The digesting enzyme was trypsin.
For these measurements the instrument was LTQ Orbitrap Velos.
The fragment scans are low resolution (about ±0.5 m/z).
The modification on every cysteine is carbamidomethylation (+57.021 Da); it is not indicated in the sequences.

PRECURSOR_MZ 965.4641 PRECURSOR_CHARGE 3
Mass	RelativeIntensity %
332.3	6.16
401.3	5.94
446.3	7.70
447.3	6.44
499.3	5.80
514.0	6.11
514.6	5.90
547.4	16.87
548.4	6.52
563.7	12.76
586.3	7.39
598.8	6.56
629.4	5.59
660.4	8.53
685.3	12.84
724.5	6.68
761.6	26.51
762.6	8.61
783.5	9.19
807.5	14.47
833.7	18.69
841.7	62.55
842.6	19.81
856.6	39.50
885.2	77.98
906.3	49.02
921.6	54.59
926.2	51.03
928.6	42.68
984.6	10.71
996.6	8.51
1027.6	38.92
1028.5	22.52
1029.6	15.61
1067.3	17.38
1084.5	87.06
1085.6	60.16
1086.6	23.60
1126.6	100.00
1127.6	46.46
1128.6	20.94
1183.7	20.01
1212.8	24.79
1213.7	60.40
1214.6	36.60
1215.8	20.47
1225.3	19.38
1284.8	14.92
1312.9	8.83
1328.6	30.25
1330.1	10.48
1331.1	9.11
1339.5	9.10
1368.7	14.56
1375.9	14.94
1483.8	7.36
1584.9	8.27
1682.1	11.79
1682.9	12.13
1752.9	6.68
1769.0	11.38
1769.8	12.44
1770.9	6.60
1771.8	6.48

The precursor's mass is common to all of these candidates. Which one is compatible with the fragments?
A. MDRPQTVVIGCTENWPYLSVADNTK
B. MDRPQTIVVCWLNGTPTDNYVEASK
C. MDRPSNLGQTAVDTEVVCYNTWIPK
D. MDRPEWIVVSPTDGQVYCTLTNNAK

The peptide is MDRPEWIVVSPTDGQVYCTLTNNAK (D).

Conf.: firm
Interpreted peaks: y3 (332.3) | y4 (446.3) | y5 (547.4) | y6 (660.4) | y7 (761.6) | y8 (921.6) | y9 (1084.5) | y10 (1183.7) | y12 (1368.7) | y13 (1483.8) | y14 (1584.9) | y15++ (841.7) | y16 (1769.0) | y16++ (885.2) | b5 (629.4) | b7 (928.6) | b8 (1027.6) | b8++ (514.6) | b9 (1126.6) | b10 (1213.7) | b15++ (856.6) | b16++ (906.3) | b21++ (1225.3) | b23++ (1339.5) | b14-H2O++ (783.5) | y5 13C (548.4) | y7 13C (762.6) | b8 13C (1028.5) | y9 13C (1085.6) | b9 13C (1127.6) | b10 13C (1214.6) | y16 13C (1769.8)